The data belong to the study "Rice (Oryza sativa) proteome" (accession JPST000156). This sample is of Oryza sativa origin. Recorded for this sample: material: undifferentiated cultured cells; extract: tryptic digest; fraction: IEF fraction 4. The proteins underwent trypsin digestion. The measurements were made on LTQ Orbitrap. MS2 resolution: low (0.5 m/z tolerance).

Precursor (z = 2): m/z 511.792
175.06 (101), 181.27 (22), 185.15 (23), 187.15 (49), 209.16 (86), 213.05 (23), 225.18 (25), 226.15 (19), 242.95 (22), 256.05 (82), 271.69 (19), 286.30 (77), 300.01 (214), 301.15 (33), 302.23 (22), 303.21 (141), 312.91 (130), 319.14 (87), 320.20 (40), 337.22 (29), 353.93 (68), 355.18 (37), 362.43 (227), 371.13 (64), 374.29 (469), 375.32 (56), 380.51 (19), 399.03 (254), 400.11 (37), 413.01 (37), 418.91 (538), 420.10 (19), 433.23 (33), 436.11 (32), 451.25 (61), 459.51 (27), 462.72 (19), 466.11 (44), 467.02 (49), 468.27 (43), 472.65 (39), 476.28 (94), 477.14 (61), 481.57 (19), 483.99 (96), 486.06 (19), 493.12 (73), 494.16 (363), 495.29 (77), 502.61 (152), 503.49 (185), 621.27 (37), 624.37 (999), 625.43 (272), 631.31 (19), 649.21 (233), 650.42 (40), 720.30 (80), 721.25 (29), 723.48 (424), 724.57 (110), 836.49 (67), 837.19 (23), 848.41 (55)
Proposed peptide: GEIVIHAQR
Estimated confidence: firm, 99%
Other candidates: none
Modifications: none | Molecular formula: C44H75N15O13 | Intensity explained: 73% | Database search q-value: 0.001 | Residues whose order the peaks leave open: G1-E2
Explained peaks:
175.06 101 y1
181.27 22 ?
185.15 23 ?
187.15 49 b2
209.16 86 ?
213.05 23 ?
225.18 25 ?
226.15 19 ?
242.95 22 ?
256.05 82 y4++
271.69 19 ?
286.30 77 ?
300.01 214 b3
301.15 33 ?
302.23 22 ?
303.21 141 y2
312.91 130 y5++
319.14 87 ?
320.20 40 ?
337.22 29 ?
353.93 68 ?
355.18 37 ?
362.43 227 y6++
371.13 64 ?
374.29 469 y3
375.32 56 y3 isotope
380.51 19 ?
399.03 254 b4
400.11 37 b4 isotope
413.01 37 ?
418.91 538 y7++
420.10 19 ?
433.23 33 ?
436.11 32 ?
451.25 61 ?
459.51 27 ?
462.72 19 ?
466.11 44 ?
467.02 49 ?
468.27 43 ?
472.65 39 ?
476.28 94 ?
477.14 61 ?
481.57 19 ?
483.99 96 ?
486.06 19 ?
493.12 73 ?
494.16 363 b5-H2O or y4-NH3
495.29 77 ?
502.61 152 precursor-H2O++
503.49 185 ?
621.27 37 ?
624.37 999 y5
625.43 272 y5 isotope
631.31 19 b6-H2O
649.21 233 b6
650.42 40 ?
720.30 80 b7
721.25 29 b7 isotope
723.48 424 y6
724.57 110 y6 isotope
836.49 67 y7
837.19 23 ?
848.41 55 b8